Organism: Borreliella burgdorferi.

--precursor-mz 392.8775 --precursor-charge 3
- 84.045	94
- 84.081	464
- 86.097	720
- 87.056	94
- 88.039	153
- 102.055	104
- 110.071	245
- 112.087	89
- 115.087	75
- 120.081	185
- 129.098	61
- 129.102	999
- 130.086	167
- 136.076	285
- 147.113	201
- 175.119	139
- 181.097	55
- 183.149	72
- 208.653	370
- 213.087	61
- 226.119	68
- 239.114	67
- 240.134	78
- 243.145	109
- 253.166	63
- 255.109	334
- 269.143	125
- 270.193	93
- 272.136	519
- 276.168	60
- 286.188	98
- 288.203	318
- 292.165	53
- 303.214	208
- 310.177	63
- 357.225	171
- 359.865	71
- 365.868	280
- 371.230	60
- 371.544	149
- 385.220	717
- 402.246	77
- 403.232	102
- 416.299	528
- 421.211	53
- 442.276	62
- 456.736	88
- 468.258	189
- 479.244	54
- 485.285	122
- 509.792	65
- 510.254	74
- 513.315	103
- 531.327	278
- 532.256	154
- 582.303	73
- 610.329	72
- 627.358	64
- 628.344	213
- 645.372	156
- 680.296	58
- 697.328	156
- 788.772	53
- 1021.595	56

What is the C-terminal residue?
Lysine [K].

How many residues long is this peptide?
Length: 9 residues.

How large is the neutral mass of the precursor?
That works out to 1175.611 Da: (m/z − 1.00728) × 3.

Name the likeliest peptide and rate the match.
DRLM[Oxidation]NDIRK - very strong

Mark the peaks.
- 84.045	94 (n/a)
- 84.081	464 (imm. K-NH3)
- 86.097	720 (imm. L/I)
- 87.056	94 (imm. N)
- 88.039	153 (a1)
- 102.055	104 (n/a)
- 110.071	245 (n/a)
- 112.087	89 (imm. R-NH3)
- 115.087	75 (n/a)
- 120.081	185 (n/a)
- 129.098	61 (n/a)
- 129.102	999 (y1-H2O)
- 130.086	167 (y1-NH3)
- 136.076	285 (n/a)
- 147.113	201 (y1)
- 175.119	139 (n/a)
- 181.097	55 (n/a)
- 183.149	72 (n/a)
- 208.653	370 (y3 2+)
- 213.087	61 (n/a)
- 226.119	68 (n/a)
- 239.114	67 (n/a)
- 240.134	78 (n/a)
- 243.145	109 (n/a)
- 253.166	63 (n/a)
- 255.109	334 (b2-NH3)
- 269.143	125 (n/a)
- 270.193	93 (internal-RL)
- 272.136	519 (b2)
- 276.168	60 (n/a)
- 286.188	98 (y2-NH3)
- 288.203	318 (n/a)
- 292.165	53 (n/a)
- 303.214	208 (y2)
- 310.177	63 (n/a)
- 357.225	171 (a3)
- 359.865	71 (n/a)
- 365.868	280 (n/a)
- 371.230	60 (n/a)
- 371.544	149 (precursor-CH4SO 3+)
- 385.220	717 (b3)
- 402.246	77 (n/a)
- 403.232	102 (n/a)
- 416.299	528 (y3)
- 421.211	53 (n/a)
- 442.276	62 (n/a)
- 456.736	88 (n/a)
- 468.258	189 (b4-CH4SO)
- 479.244	54 (n/a)
- 485.285	122 (n/a)
- 509.792	65 (n/a)
- 510.254	74 (n/a)
- 513.315	103 (y4-H2O)
- 531.327	278 (y4)
- 532.256	154 (b4)
- 582.303	73 (b5-CH4SO)
- 610.329	72 (n/a)
- 627.358	64 (y5-H2O)
- 628.344	213 (y5-NH3)
- 645.372	156 (y5)
- 680.296	58 (n/a)
- 697.328	156 (b6-CH4SO)
- 788.772	53 (n/a)
- 1021.595	56 (n/a)